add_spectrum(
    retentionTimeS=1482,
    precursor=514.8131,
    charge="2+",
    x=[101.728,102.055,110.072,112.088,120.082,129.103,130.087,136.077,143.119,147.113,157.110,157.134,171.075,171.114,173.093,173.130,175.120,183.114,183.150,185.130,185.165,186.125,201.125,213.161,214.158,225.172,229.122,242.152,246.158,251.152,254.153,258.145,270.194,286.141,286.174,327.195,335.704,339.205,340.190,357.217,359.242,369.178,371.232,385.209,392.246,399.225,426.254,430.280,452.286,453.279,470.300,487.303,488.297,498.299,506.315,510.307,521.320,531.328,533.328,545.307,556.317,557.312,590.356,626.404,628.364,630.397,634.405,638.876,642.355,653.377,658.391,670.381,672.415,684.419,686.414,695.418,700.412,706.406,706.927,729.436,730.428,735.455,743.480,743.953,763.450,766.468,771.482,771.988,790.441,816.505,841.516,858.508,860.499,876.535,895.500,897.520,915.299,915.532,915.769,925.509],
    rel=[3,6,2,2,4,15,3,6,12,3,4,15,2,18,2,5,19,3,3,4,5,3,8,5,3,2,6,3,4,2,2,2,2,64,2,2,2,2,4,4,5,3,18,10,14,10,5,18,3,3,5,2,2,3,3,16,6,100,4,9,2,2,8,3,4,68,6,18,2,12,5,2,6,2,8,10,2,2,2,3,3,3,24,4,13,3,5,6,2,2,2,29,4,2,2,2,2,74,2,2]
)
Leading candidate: IGDLVTAIAR
Posterior probability: 99%
Formula: C45H81N13O14; Calculated monoisotopic mass: 1027.6026 Da; Mass error: +8.8 ppm; Cleavages seen: 9 of 9; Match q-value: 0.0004; Protein's organism: Acididesulfobacillus acetoxydans; Residues the ladder does not order: none
Labelled peaks: 112.088 immonium R-NH3, 143.119 a2+, 157.110 y1-H2O+, 157.134 internal AI-CO, 171.114 b2+, 173.093 internal TA, 173.130 internal VT-CO, 175.120 y1+, 183.114 internal VT-H2O, 185.130 internal AI, 185.165 internal LV-CO, 201.125 internal VT, 213.161 internal LV, 229.122 internal DL, 246.158 y2+, 258.145 a3+, 286.141 b3+, 357.217 internal TAIA, 359.242 y3+, 371.232 a4+, 385.209 internal GDLV, 399.225 b4+, 430.280 y4+, 470.300 a5+, 498.299 b5+, 531.328 y5+, 630.397 y6+, 670.381 b7+, 743.480 y7+, 858.508 y8+, 897.520 y9-H2O+, 915.532 y9+

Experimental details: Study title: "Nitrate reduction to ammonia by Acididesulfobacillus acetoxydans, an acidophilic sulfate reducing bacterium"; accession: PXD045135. The sample comes from Acididesulfobacillus acetoxydans. Conditions of this sample: strain: DSM 29876; material: cells; medium: anoxic basal medium with glycerol and yeast extract; time: mid-exponential phase; treatment: nitrate as electron acceptor (20 mM nitrate). Digestion protease: trypsin. MS2 spectra: HCD, acquired on Orbitrap Exploris 480.